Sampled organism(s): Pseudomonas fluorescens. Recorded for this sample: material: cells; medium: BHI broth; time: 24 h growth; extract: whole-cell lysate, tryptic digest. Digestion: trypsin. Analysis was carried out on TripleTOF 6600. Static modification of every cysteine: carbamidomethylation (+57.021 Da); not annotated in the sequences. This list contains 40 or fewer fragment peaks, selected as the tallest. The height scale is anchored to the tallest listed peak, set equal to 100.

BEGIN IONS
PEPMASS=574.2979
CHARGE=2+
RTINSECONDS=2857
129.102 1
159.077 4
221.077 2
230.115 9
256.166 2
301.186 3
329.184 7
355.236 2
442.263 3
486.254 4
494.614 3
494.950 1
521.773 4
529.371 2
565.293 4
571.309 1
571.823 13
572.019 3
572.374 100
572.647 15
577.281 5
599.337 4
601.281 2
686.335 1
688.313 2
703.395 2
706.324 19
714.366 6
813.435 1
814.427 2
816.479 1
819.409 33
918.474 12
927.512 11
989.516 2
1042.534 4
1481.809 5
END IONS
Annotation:
ion	m/z
y2+	221.077
y5+	577.281
y6+	706.324
y7+	819.409
y8+	918.474
y9+	989.516
b2+	159.077
b3+	230.115
b4+	329.184
b5+	442.263
b6+	571.309
b7+	686.335
b8+	814.427
b9+	927.512
b10+	1042.534
b10++	521.773
y6-H2O+	688.313
y9-H2O++	486.254
a4+	301.186
prec-H2O++	565.293
Match: TGAVLEDKIDS [very strong, 99%]
Mods: none; Elemental formula: C48H82N12O20; Matched intensity: 45%; Protein: PepSY domain-containing protein (PS683_02676, A0A5E6MT49); Species: Pseudomonas fluorescens